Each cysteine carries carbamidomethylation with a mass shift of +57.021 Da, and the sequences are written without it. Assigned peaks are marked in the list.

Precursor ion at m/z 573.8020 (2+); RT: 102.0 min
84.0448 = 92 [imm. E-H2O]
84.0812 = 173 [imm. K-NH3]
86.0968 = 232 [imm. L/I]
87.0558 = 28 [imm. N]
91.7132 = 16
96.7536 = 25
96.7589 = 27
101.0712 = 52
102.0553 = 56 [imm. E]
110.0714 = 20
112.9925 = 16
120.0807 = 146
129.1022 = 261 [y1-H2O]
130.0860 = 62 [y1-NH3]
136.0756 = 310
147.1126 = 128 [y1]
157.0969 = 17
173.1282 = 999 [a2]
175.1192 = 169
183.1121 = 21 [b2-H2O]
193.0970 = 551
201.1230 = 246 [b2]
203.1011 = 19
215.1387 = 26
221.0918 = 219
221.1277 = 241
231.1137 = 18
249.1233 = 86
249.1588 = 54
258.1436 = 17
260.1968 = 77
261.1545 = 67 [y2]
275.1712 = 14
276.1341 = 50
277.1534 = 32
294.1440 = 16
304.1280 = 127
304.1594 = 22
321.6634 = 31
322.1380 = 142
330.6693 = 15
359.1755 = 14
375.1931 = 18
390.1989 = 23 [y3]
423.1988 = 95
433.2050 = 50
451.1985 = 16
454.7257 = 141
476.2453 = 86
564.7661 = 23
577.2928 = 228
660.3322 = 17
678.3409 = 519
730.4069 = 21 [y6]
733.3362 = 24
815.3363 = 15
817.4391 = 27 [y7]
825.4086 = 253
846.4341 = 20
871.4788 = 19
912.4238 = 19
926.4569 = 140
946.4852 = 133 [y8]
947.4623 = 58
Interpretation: TVESLNLENK
How sure: high
Lower-ranked matches: none
Mods: none | Calculated mass: 1145.5928 Da | Precursor error: -2.9 ppm | Cleavages seen: 6 of 9 | Precursor neutral mass: 1145.589 Da | Residues the ladder does not order: T1-V2, L5-L7
Probably mixed in: GYTFTTTAER (2+, m/z 573.78): y1 175.12, b2 221.09, y2 304.16, b3 322.14, y4 476.25, y5 577.29, y6 678.34, y7 825.41, y8 926.46

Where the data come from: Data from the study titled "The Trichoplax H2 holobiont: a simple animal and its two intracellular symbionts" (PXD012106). Species: Trichoplax sp. H2. Conditions of this sample: material: whole animals. Protease used: trypsin. Spectra were recorded on Q Exactive using HCD fragmentation.